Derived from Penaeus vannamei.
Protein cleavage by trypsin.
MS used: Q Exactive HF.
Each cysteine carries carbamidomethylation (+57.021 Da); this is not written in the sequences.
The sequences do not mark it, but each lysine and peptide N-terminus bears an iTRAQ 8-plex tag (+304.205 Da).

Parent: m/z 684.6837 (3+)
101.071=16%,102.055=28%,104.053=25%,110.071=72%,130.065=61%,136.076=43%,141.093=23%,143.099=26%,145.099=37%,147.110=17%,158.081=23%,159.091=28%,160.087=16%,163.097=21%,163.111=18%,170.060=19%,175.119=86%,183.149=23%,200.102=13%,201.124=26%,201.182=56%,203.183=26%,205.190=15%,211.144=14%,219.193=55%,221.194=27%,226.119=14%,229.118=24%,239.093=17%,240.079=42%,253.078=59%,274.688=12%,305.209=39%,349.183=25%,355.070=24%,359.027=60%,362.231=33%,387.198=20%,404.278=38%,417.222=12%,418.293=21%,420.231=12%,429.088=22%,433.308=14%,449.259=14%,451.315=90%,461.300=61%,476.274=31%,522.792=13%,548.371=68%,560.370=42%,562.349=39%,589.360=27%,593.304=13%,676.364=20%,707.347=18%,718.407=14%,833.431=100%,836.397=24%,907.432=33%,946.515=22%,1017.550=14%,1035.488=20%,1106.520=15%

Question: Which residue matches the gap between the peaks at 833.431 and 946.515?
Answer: The step is 113.084; leucine or isoleucine (L/I) has residue mass 113.084 and matches it.

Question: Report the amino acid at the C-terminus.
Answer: The residue is arginine (R).

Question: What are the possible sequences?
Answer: GNIEDIAQAENMISSR - 99%

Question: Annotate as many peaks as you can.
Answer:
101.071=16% [imm Q],102.055=28% [imm E],104.053=25% [imm M],110.071=72% [unassigned],130.065=61% [unassigned],136.076=43% [unassigned],141.093=23% [unassigned],143.099=26% [unassigned],145.099=37% [unassigned],147.110=17% [unassigned],158.081=23% [unassigned],159.091=28% [unassigned],160.087=16% [unassigned],163.097=21% [unassigned],163.111=18% [unassigned],170.060=19% [unassigned],175.119=86% [y1],183.149=23% [unassigned],200.102=13% [unassigned],201.124=26% [unassigned],201.182=56% [unassigned],203.183=26% [unassigned],205.190=15% [unassigned],211.144=14% [unassigned],219.193=55% [unassigned],221.194=27% [unassigned],226.119=14% [unassigned],229.118=24% [unassigned],239.093=17% [unassigned],240.079=42% [unassigned],253.078=59% [unassigned],274.688=12% [unassigned],305.209=39% [unassigned],349.183=25% [y3],355.070=24% [unassigned],359.027=60% [unassigned],362.231=33% [b1],387.198=20% [unassigned],404.278=38% [unassigned],417.222=12% [unassigned],418.293=21% [unassigned],420.231=12% [unassigned],429.088=22% [unassigned],433.308=14% [unassigned],449.259=14% [unassigned],451.315=90% [unassigned],461.300=61% [unassigned],476.274=31% [b2],522.792=13% [unassigned],548.371=68% [unassigned],560.370=42% [unassigned],562.349=39% [unassigned],589.360=27% [b3],593.304=13% [y5],676.364=20% [unassigned],707.347=18% [y6],718.407=14% [b4],833.431=100% [b5],836.397=24% [y7],907.432=33% [y8],946.515=22% [b6],1017.550=14% [b7],1035.488=20% [y9],1106.520=15% [y10]

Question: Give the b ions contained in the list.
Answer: b1, b2, b3, b4, b5, b6 and b7.